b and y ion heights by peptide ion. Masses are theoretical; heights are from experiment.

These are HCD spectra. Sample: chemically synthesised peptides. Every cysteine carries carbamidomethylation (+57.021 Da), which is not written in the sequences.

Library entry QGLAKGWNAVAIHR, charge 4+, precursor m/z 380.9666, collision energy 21
[156.593, 3] [y2^2]
[175.119, 8] [y1]
[186.087, 5] [b2]
[213.135, 7] [y3^2]
[248.653, 18] [y4^2]
[298.187, 12] [y5^2]
[312.178, 28] [y2]
[333.706, 12] [y6^2]
[384.553, 18] [y10^3]
[390.727, 17] [y7^2]
[408.232, 30] [y11^3]
[425.262, 33] [y3]
[445.926, 7] [y12^3]
[463.746, 5] [b9^2]
[464.933, 7] [y13^3]
[496.299, 100] [y4]
[512.278, 12] [y9^2]
[513.280, 3] [b10^2]
[576.325, 3] [y10^2]
[595.367, 18] [y5]
[611.844, 5] [y11^2]
[666.405, 3] [y6]

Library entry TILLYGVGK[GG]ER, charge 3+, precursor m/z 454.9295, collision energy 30
[175.119, 8] [y1]
[215.139, 35] [b2]
[273.653, 6] [y3^2]
[302.164, 3] [y4^2]
[304.162, 9] [y2]
[328.223, 12] [b3]
[351.698, 8] [y5^2]
[380.209, 4] [y6^2]
[441.307, 3] [b4]
[461.741, 25] [y7^2]
[518.283, 6] [y8^2]
[546.299, 12] [y3]
[574.825, 1] [y9^2]
[603.321, 100] [y4]
[661.392, 2] [b6]
[702.389, 19] [y5]
[759.411, 76] [y6]
[922.474, 78] [y7]
[1035.558, 9] [y8]

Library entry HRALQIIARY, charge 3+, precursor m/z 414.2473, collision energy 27
[147.587, 2] [b2^2]
[182.081, 4] [y1]
[183.106, 5] [b3^2]
[239.648, 9] [b4^2]
[261.655, 7] [y4^2]
[294.167, 2] [b2]
[303.677, 100] [b5^2]
[360.219, 42] [b6^2]
[365.204, 4] [b3]
[409.219, 56] [y3]
[416.761, 4] [b7^2]
[478.288, 20] [b4]
[522.303, 93] [y4]
[552.338, 11] [y9^2]
[606.347, 47] [b5]
[635.388, 53] [y5]
[719.431, 18] [b6]
[763.446, 7] [y6]

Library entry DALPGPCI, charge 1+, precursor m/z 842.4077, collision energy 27
[292.133, 1] [y2]
[300.155, 1] [b3]
[389.185, 19] [y3]
[446.207, 5] [y4]
[543.260, 100] [y5]
[656.344, 5] [y6]

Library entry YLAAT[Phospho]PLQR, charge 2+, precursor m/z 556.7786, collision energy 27
[175.119, 5] [y1]
[277.155, 54] [b2]
[303.178, 4] [y2]
[348.192, 18] [b3]
[383.186, 3] [y6^2]
[416.262, 1] [y3]
[418.705, 21] [y7^2]
[475.247, 11] [y8^2]
[513.314, 49] [y4]
[694.328, 7] [y5]
[765.365, 24] [y6]
[836.403, 100] [y7]
[949.487, 7] [y8]

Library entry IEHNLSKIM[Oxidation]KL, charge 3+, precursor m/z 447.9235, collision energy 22
[132.102, 5] [y1]
[243.134, 20] [b2]
[260.197, 2] [y2]
[260.662, 2] [y4^2]
[324.709, 1] [y5^2]
[347.680, 1] [b6^2]
[368.225, 1] [y6^2]
[380.193, 4] [b3]
[407.232, 3] [y3]
[411.727, 3] [b7^2]
[424.767, 2] [y7^2]
[468.269, 1] [b8^2]
[481.789, 7] [y8^2]
[494.236, 2] [b4]
[520.316, 7] [y4]
[550.318, 100] [y9^2]
[605.834, 26] [b10^2]
[607.320, 4] [b5]
[614.840, 77] [y10^2]
[648.411, 3] [y5]
[694.352, 3] [b6]
[735.443, 3] [y6]
[822.447, 1] [b7]
[962.570, 2] [y8]

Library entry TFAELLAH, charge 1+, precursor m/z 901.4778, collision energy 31
[156.077, 100] [y1]
[227.114, 87] [y2]
[249.123, 31] [b2]
[320.160, 35] [b3]
[340.198, 46] [y3]
[449.203, 79] [b4]
[453.282, 25] [y4]
[562.287, 56] [b5]
[582.325, 6] [y5]
[653.362, 12] [y6]
[675.371, 23] [b6]
[746.408, 13] [b7]

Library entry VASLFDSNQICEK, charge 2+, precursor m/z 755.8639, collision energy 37
[147.113, 12] [y1]
[171.113, 76] [b2]
[258.145, 74] [b3]
[276.155, 11] [y2]
[371.229, 3] [b4]
[436.186, 100] [y3]
[549.270, 40] [y4]
[677.329, 14] [y5]
[706.330, 2] [y12^2]
[791.372, 13] [y6]
[878.404, 34] [y7]
[993.431, 39] [y8]
[1140.499, 33] [y9]
[1253.583, 5] [y10]
[1340.615, 6] [y11]
[1411.652, 2] [y12]

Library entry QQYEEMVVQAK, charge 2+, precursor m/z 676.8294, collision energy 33
[147.113, 36] [y1]
[218.150, 70] [y2]
[257.124, 39] [b2]
[346.208, 73] [y3]
[420.188, 7] [b3]
[445.277, 100] [y4]
[544.345, 49] [y5]
[549.230, 2] [b4]
[675.386, 68] [y6]
[804.428, 72] [y7]
[809.313, 3] [b6]
[908.382, 2] [b7]
[933.471, 55] [y8]
[1007.450, 2] [b8]
[1096.534, 65] [y9]
[1224.593, 2] [y10]

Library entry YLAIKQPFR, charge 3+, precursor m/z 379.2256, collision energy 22
[175.119, 3] [y1]
[210.124, 3] [y3^2]
[277.155, 14] [b2]
[322.187, 1] [y2]
[338.200, 23] [y5^2]
[348.192, 4] [b3]
[394.742, 11] [y6^2]
[419.240, 31] [y3]
[430.261, 100] [y7^2]
[461.276, 1] [b4]
[486.803, 43] [y8^2]
[547.299, 15] [y4]
[675.394, 12] [y5]
[788.478, 1] [y6]

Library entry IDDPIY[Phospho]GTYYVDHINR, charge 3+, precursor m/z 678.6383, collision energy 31
[175.119, 11] [y1]
[229.118, 27] [b2]
[270.156, 15] [y4^2]
[289.162, 16] [y2]
[327.670, 9] [y5^2]
[344.145, 24] [b3]
[377.204, 4] [y6^2]
[402.246, 18] [y3]
[441.198, 11] [b4]
[458.735, 7] [y7^2]
[539.305, 53] [y4]
[540.267, 13] [y8^2]
[590.791, 5] [y9^2]
[619.302, 29] [y10^2]
[654.332, 55] [y5]
[740.816, 64] [y11^2]
[753.400, 35] [y6]
[797.359, 29] [y12^2]
[845.885, 100] [y13^2]
[903.398, 15] [y14^2]
[916.464, 42] [y7]
[960.912, 15] [y15^2]
[1079.527, 22] [y8]
[1180.575, 7] [y9]
[1237.596, 29] [y10]
[1480.626, 16] [y11]